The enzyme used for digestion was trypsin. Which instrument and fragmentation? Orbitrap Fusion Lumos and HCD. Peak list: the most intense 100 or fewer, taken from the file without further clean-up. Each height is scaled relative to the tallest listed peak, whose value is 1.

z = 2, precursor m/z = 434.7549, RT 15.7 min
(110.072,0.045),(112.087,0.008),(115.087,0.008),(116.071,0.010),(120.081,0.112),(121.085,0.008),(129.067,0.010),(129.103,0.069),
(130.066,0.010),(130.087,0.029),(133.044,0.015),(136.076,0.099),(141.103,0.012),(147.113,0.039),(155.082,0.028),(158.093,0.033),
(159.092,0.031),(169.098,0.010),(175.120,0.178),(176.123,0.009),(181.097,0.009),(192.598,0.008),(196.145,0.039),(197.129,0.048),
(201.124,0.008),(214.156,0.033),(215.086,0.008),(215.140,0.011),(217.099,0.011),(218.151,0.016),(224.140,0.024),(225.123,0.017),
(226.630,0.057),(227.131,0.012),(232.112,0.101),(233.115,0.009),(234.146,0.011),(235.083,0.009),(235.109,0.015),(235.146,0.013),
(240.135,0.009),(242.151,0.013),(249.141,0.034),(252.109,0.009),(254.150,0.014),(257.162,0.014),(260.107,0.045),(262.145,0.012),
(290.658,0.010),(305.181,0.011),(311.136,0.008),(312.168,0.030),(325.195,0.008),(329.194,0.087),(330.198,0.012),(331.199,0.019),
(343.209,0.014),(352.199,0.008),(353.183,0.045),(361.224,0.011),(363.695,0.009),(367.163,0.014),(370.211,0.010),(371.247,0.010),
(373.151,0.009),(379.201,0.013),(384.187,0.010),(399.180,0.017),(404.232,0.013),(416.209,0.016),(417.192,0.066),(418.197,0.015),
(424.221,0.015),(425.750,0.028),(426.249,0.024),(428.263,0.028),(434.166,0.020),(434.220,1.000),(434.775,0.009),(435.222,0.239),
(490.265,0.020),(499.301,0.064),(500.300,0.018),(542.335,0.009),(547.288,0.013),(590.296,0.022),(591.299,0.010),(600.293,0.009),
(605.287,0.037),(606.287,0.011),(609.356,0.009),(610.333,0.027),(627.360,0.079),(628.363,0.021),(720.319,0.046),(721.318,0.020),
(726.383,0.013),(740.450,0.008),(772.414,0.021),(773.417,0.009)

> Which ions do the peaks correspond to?
m/z 175.120: y1
m/z 329.194: y3
m/z 627.360: y6
m/z 499.301: y5
m/z 353.183: b3-NH3
m/z 158.093: y1-NH3
m/z 214.156: a2
m/z 312.168: y3-NH3
m/z 425.750: p-H2O²⁺
m/z 428.263: y4
m/z 610.333: y6-NH3
m/z 224.140: b2-H2O
m/z 426.249: p-H2O²⁺ 13C
m/z 628.363: y6 13C
m/z 500.300: y5 13C
m/z 225.123: b2-NH3
m/z 424.221: b4-NH3
m/z 254.150: internal VPG
m/z 242.151: b2
m/z 330.198: y3 13C
m/z 370.211: b3
m/z 176.123: y1 13C
m/z 112.087: imm R-NH3
m/z 352.199: b3-H2O
m/z 740.450: y7

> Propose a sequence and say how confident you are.
QLQAVPGR (prob. 0.99)

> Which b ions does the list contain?
b2 and b3.

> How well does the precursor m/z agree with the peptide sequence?
A theoretical m/z of 434.7536 puts the error at +3.0 ppm.